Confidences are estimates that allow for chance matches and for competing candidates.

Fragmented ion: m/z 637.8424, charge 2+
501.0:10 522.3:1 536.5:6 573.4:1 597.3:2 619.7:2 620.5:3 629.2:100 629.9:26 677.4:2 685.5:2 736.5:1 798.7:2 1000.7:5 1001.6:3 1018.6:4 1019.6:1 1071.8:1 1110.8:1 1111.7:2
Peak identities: y4+ at 522.3, y5+ at 685.5, y8+ at 1018.6, y8-H2O+ at 1000.7, y8-H2O++ at 501.0, b9-NH3+ at 1111.7, parent-H2O++ at 629.2, y8+ isotope at 1019.6
Peptide: QKGYLYFIDK, near certain, 99%
PTMs: none
Precursor mass error: -0.3 ppm
Backbone bonds with an ion: 3 of 9
Residues the ladder does not order: Q1-K2, G3-L5, F7-K10

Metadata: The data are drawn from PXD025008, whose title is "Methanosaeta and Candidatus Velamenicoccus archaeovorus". Sample details: run type: fraction series; organism: Methanosaeta and Candidatus Velamenicoccus archaeovorus (enrichment culture); material: cells; medium: methanogenic medium with limonene as carbon source; fraction: gel slice 10. Proteolytic enzyme: trypsin. Instrument: LTQ Orbitrap Velos; fragmentation: CID. The fragment scans are low resolution (about ±0.5 m/z).